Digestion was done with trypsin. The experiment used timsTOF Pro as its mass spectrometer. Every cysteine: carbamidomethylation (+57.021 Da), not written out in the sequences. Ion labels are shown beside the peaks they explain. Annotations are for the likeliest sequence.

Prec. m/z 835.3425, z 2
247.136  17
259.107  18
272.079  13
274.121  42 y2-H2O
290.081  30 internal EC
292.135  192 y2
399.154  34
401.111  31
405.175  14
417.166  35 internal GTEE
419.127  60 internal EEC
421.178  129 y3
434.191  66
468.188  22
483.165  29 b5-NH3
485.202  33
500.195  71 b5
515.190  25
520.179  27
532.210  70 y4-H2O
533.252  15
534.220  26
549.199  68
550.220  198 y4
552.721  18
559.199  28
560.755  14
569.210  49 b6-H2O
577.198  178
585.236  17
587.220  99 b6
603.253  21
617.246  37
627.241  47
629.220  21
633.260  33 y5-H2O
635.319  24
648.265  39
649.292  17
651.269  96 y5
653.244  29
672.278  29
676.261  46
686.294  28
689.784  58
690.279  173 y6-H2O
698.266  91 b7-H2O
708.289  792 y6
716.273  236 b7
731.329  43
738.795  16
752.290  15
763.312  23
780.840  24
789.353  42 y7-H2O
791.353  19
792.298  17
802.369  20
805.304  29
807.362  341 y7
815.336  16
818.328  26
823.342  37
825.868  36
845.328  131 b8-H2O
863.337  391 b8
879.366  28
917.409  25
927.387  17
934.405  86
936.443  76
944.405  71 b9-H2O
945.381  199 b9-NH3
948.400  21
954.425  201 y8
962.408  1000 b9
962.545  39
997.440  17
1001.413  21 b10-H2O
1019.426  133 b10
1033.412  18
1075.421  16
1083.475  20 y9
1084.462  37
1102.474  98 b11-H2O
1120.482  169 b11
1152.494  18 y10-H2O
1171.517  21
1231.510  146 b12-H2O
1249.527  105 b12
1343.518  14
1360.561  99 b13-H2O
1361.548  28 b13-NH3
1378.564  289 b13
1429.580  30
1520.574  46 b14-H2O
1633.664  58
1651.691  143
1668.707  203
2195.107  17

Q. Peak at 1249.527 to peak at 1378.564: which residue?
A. The distance between the peaks is 129.037, which fits the residue mass of glutamate (E), 129.043.

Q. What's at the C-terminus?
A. That is leucine or isoleucine (L/I).

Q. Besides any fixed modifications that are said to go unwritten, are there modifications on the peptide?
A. Negative.

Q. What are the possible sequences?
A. ACGPNSEFVGTEECL 99%

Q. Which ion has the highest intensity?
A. m/z 962.408 is labelled b9, which refers to the first 9 residues (ACGPNSEFV), charge 1+.

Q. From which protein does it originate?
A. Superoxide dismutase copper/zinc binding domain-containing protein (L915_16313, W2G332), residues 200 to 214 (not unique: other genes encoding it, 4).